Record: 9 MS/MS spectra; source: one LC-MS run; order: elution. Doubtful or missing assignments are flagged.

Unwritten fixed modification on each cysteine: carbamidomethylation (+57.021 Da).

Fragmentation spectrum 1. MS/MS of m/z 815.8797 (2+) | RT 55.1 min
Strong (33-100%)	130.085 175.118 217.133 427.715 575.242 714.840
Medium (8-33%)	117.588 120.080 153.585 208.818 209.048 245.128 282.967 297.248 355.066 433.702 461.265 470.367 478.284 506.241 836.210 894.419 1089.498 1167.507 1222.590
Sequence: unknown

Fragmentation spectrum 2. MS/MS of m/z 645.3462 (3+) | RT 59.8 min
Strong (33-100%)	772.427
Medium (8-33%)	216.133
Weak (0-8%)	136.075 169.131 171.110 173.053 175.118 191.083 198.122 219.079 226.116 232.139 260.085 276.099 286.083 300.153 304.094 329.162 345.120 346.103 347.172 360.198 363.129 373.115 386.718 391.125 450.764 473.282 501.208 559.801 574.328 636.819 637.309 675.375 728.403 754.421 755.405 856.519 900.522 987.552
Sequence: none found

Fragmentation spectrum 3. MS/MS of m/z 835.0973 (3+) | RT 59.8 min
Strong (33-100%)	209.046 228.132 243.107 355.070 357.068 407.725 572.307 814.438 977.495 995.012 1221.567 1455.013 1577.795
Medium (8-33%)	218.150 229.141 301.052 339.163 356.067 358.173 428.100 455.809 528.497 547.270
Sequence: unidentified

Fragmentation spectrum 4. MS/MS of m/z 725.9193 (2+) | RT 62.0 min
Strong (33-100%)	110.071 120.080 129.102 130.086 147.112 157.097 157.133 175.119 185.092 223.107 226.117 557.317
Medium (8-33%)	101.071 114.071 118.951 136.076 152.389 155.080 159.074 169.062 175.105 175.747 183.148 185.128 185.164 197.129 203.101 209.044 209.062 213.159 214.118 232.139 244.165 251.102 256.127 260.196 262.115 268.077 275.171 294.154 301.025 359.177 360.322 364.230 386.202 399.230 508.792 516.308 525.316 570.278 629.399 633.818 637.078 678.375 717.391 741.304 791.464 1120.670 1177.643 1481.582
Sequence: TTAGGALLHILQQK
Est. probability: 0.90
Elemental formula: C64H111N19O19; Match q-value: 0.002; Order not shown by the fragments: A3-G4, G5-H9, L11-Q12
Peak annotations: 101.071: immonium Q; 110.071: immonium H; 129.102: y1-H2O+; 130.086: y1-NH3+; 147.112: y1+; 175.105: a2+; 185.092: b2-H2O+; 203.101: b2+; 256.127: b3-H2O+; 275.171: y2+; 364.230: int. LLH; 386.202: y3-NH3+; 516.308: y4+; 629.399: y5+; 717.391: p-NH3++; 1120.670: y10+

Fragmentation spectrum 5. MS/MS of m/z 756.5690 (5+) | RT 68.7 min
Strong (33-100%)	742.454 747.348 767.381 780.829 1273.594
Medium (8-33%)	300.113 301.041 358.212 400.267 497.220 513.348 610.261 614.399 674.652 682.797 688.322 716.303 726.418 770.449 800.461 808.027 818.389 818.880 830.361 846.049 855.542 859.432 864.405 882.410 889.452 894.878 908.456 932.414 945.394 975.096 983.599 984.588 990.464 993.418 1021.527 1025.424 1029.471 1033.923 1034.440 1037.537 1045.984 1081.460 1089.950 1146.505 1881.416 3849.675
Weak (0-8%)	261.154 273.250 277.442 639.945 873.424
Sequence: not identified

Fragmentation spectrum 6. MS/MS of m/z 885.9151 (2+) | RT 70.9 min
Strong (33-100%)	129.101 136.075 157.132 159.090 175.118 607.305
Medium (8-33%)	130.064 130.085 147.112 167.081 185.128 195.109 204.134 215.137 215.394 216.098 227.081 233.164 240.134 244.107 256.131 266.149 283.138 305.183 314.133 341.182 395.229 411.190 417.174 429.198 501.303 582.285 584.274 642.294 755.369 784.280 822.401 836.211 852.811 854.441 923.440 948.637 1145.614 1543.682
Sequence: WGASEFAVTSQPDTFK
Est. probability: 0.90
Elemental formula: C81H115N19O26; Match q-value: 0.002; Order not shown by the fragments: W1-G2, A3-V8, S10-Q11, P12-D13, T14-F15
Peak annotations: 129.101: y1-H2O+; 130.085: y1-NH3+; 147.112: y1+; 159.090: immonium W; 216.098: int. GAS; 244.107: b2+; 314.133: int. PDT; 395.229: y3+; 607.305: y5+; 755.369: y14-H2O++; 822.401: y7+; 923.440: y8+

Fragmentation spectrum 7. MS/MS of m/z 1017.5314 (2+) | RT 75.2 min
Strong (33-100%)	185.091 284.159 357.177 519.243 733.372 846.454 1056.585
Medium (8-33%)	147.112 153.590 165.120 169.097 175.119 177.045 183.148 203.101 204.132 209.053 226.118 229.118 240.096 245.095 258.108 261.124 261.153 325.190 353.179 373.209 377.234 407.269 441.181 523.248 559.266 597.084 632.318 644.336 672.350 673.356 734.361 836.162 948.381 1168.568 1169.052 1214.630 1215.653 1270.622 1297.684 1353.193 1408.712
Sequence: no confident match

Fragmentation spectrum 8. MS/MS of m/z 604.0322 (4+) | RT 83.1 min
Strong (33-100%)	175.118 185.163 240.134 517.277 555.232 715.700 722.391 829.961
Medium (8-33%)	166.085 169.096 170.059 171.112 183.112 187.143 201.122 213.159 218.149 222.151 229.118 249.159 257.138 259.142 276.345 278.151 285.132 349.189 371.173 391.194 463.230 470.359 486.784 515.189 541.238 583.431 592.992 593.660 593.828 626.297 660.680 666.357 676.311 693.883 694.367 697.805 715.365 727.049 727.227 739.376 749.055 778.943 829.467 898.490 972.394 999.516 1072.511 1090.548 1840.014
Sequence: unassigned

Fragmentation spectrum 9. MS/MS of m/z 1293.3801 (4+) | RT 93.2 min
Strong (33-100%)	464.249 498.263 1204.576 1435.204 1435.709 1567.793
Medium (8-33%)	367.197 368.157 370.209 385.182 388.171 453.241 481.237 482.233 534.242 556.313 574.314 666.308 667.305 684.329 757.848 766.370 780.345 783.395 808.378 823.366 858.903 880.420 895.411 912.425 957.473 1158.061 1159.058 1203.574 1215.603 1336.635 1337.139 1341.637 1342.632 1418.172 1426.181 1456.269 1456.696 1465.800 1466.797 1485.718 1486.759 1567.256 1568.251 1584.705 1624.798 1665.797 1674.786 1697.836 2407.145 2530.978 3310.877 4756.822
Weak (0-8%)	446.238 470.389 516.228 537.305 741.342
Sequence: no confident match

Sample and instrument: Source organism: Nitrospira moscoviensis. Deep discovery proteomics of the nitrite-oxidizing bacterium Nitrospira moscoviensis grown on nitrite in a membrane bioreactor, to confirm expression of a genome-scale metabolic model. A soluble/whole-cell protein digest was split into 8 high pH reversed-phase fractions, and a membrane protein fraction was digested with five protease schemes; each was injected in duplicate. Experimental condition: run type: fraction series; strain: M-1; genome: NZ_CP011801.1; material: cells; medium: NOB mineral salts medium with nitrite; setting: membrane bioreactor, steady state; extract: soluble protein fraction, high pH reversed-phase fractionated; fraction: high pH fraction 6. Enzymatic digestion was performed using trypsin. The instrument in this experiment was Q Exactive.